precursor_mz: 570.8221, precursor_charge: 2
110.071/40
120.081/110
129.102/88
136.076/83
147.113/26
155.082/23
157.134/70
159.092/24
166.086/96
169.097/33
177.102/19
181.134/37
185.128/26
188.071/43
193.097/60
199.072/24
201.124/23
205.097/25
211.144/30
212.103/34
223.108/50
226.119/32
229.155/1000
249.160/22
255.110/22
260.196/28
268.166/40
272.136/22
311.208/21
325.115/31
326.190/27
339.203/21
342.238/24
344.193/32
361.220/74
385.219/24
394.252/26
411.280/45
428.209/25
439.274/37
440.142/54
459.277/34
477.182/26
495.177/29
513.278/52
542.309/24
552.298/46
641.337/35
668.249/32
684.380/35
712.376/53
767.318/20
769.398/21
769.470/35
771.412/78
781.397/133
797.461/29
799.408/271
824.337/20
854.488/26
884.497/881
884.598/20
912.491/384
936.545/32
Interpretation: DRLQQASLPL
How sure: almost certain
Elemental formula: C49H85N15O16
Mass error: -0.2 ppm
Bonds covered: 7 of 9
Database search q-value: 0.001
Source protein: Chymotrypsinogen A (P00766)
Residues: 153-162
Protein's organism: Bos taurus
Neutral mass: 1139.630 Da
Residues the ladder does not order: D1-R2, P9-L10
Peak annotations:
201.124,int(SL)
211.144,y2-18
229.155,y2
255.110,b2-17
272.136,b2
342.238,y3
385.219,b3
513.278,b4
641.337,b5
684.380,a6
712.376,b6
771.412,a7
781.397,b7-18
799.408,b7
884.497,a8
912.491,b8

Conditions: Taxonomy: Caenorhabditis elegans. Sample details: strain: syp-4::ha(ie29); gfp::cosa-1(meIs8); genotype: HA-tagged SYP-4, GFP-tagged COSA-1; material: meiotic nuclei from germline; time: young adult (48 hours after L1); medium: peptone-enriched nematode growth medium with E. coli OP50; treatment: bait: anti-HA antibody (SYP-4::HA); extract: anti-HA immunoprecipitation, in-gel digestion. Digestion of the proteins employed chymotrypsin.